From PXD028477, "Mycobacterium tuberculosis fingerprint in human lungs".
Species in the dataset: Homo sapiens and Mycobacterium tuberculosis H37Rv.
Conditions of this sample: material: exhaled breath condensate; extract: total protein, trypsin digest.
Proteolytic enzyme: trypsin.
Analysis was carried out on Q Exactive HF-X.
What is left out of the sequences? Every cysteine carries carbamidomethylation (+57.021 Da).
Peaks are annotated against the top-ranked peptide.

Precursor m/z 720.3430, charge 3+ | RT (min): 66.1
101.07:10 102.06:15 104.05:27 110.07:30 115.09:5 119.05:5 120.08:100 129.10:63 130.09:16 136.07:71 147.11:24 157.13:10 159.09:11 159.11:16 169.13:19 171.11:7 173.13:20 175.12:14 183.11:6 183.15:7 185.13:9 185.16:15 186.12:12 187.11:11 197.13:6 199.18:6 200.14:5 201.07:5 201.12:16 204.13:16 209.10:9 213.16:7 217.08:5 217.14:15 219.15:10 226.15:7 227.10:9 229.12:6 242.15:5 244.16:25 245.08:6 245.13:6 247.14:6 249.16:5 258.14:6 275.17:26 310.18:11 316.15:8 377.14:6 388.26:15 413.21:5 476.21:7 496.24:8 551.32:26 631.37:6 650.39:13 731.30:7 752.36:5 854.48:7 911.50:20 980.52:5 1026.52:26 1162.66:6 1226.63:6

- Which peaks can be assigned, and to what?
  {"y1 +K": 147.11, "y2 +G": 204.13, "y3 +A": 275.17, "y4 +I": 388.26, "y5 +Y": 551.32, "y6 +V": 650.39, "y8 +GF": 854.48, "y9 +G": 911.50, "y10 +D": 1026.52, "y12 +SL": 1226.63, "b2 +IM": 245.13, "b7": 731.30, "y1-H2O": 129.10, "y1-NH3": 130.09, "y2-H2O": 186.12, "y2-NH3": 187.11, "y3-NH3": 258.14, "a2": 217.14, "IA-CO internal": 157.13, "SL-CO internal": 173.13, "SL-H2O internal": 183.11, "IA internal": 185.13, "SL internal": 201.12, "FV-CO internal": 219.15, "LD internal": 229.12, "IAG internal": 242.15, "FV internal": 247.14, "SLD internal": 316.15, "DGGF internal": 377.14, "imm. E": 102.06, "imm. M": 104.05, "imm. F": 120.08, "imm. Y": 136.07}

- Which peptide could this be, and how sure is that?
  IMNGEADAMSLDGGFVYIAGK, confident

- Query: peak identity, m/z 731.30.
  For m/z 731.30, the assignment is b7: the first 7 residues (IMNGEAD), charge 1+.